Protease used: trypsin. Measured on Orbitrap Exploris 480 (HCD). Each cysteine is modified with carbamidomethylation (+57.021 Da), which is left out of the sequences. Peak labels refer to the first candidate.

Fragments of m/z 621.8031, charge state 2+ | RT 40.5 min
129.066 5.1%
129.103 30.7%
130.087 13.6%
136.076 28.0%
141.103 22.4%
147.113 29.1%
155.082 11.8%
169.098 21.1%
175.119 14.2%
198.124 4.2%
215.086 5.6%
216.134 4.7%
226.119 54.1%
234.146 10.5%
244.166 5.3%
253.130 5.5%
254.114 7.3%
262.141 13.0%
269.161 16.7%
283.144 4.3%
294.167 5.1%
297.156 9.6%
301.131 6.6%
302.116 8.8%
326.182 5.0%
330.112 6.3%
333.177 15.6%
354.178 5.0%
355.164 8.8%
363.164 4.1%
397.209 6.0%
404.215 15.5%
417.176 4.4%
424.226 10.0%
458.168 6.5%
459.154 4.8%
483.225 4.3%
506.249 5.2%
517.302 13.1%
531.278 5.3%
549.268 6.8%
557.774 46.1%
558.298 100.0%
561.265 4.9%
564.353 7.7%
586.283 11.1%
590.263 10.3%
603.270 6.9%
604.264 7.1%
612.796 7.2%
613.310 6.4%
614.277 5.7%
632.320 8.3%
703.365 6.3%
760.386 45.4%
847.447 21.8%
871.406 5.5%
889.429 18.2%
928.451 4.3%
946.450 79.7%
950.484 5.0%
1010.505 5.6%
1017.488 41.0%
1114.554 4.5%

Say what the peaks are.
ion	m/z
y1	147.113
y2	262.141
y3	333.177
y4	404.215
y5	517.302
y7	703.365
y8	760.386
y9	889.429
y10	946.450
y11	1017.488
y12^2+	557.774
y13^2+	586.283
b2	129.066
b3	226.119
b4	297.156
b5	354.178
b6	483.225
y1-H2O	129.103
y1-NH3	130.087
a3	198.124
a4	269.161
a5	326.182
parent-H2O^2+	612.796
internal PA-CO	141.103
internal GP	155.082
internal PA	169.098
internal PAGE	355.164

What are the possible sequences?
AGPAGEGADLAADK 0.99
Apparently also in the isolation window: HRPDLIDYSK [z=2] - y2 234.146, b2 294.167, y3 397.209, b4 506.249, b7 847.447, y8 950.484, b8 1010.505